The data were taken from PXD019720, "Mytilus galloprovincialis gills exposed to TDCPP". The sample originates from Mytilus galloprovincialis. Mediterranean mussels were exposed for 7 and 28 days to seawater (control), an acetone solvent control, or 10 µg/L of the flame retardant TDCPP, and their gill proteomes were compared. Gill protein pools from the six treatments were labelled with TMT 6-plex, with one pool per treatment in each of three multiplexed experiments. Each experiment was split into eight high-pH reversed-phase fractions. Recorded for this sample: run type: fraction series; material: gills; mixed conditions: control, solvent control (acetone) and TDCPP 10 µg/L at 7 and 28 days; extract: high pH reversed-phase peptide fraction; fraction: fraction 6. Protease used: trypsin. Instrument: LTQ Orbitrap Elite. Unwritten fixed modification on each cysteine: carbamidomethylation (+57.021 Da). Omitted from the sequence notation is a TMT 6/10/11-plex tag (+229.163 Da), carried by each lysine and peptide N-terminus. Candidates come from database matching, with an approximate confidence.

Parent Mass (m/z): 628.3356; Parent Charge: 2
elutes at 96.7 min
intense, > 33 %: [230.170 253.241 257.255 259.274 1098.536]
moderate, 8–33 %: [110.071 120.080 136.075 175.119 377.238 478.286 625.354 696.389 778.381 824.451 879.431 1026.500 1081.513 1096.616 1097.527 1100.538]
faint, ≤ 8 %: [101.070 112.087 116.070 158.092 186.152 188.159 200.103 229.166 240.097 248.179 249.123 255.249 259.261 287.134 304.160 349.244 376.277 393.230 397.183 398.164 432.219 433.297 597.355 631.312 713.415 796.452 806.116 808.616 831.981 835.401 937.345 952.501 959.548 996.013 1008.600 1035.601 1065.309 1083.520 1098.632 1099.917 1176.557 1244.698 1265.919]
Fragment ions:
y1 +R: 175.119
y2 +E: 304.160
y3 +Q: 432.219
y5 +AQ: 631.312
y6 +F: 778.381
y7 +T: 879.431
b1 +F: 377.238
b2 +T: 478.286
b3 +F: 625.354
b4 +A: 696.389
b5 +Q: 824.451
b6 +Q: 952.501
y1-NH3: 158.092
y2-NH3: 287.134
a1: 349.244
a3: 597.355
a5: 796.452
immonium Q: 101.070
immonium R-NH3: 112.087
immonium F: 120.080
cleaved tag: 230.170
Interpretation: FTFAQQER 0.99
PTMs: only the fixed ones
Calculated monoisotopic mass: 1254.6560 Da
Protein match: Dystonin (MGAL_10B065686, A0A8B6GZS7)
Precursor neutral mass: 1254.657 Da
Residues whose order the peaks leave open: none